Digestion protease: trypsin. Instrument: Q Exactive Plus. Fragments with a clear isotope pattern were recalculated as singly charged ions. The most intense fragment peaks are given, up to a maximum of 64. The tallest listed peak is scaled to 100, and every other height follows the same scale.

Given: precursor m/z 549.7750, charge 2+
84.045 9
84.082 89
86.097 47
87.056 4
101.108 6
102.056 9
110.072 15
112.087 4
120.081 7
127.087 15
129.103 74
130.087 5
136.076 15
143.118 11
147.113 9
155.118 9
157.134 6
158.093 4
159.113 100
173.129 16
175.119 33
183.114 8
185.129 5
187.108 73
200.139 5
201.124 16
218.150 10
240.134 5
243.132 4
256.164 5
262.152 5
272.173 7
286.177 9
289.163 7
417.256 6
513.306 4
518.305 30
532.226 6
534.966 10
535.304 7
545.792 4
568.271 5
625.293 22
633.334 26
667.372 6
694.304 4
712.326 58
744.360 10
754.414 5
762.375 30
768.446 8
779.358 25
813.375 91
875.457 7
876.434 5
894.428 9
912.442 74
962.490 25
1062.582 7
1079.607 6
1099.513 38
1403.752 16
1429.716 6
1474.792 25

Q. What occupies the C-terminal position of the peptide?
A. Arginine, R.

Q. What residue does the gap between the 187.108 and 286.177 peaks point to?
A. The interval measures 99.069 and matches valine (V), residue mass 99.068.

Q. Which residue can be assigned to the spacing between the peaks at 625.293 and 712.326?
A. A residue mass of 87.032, that of serine (S), matches the observed gap of 87.033.

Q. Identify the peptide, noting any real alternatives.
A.
* SVVTSGTYER (0.99)

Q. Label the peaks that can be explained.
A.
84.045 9 imm(E-H2O)
84.082 89 unknown
86.097 47 unknown
87.056 4 unknown
101.108 6 unknown
102.056 9 imm(E)
110.072 15 unknown
112.087 4 imm(R-NH3)
120.081 7 unknown
127.087 15 unknown
129.103 74 unknown
130.087 5 unknown
136.076 15 imm(Y)
143.118 11 unknown
147.113 9 unknown
155.118 9 unknown
157.134 6 unknown
158.093 4 y1-NH3+
159.113 100 a2+
173.129 16 internal-VT-CO
175.119 33 y1+
183.114 8 internal-VT-H2O
185.129 5 unknown
187.108 73 b2+
200.139 5 unknown
201.124 16 internal-VT
218.150 10 unknown
240.134 5 unknown
243.132 4 unknown
256.164 5 unknown
262.152 5 unknown
272.173 7 unknown
286.177 9 b3+
289.163 7 unknown
417.256 6 unknown
513.306 4 unknown
518.305 30 unknown
532.226 6 unknown
534.966 10 unknown
535.304 7 unknown
545.792 4 unknown
568.271 5 y4+
625.293 22 y5+
633.334 26 unknown
667.372 6 unknown
694.304 4 unknown
712.326 58 y6+
744.360 10 unknown
754.414 5 unknown
762.375 30 unknown
768.446 8 unknown
779.358 25 unknown
813.375 91 y7+
875.457 7 unknown
876.434 5 unknown
894.428 9 y8-H2O+
912.442 74 y8+
962.490 25 unknown
1062.582 7 unknown
1079.607 6 unknown
1099.513 38 unknown
1403.752 16 unknown
1429.716 6 unknown
1474.792 25 unknown

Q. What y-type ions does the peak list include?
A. y1, y4, y5, y6, y7 and y8.

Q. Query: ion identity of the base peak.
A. mz=159.113; ion=a2+; description=the first 2 residues (SV), charge 1+, minus CO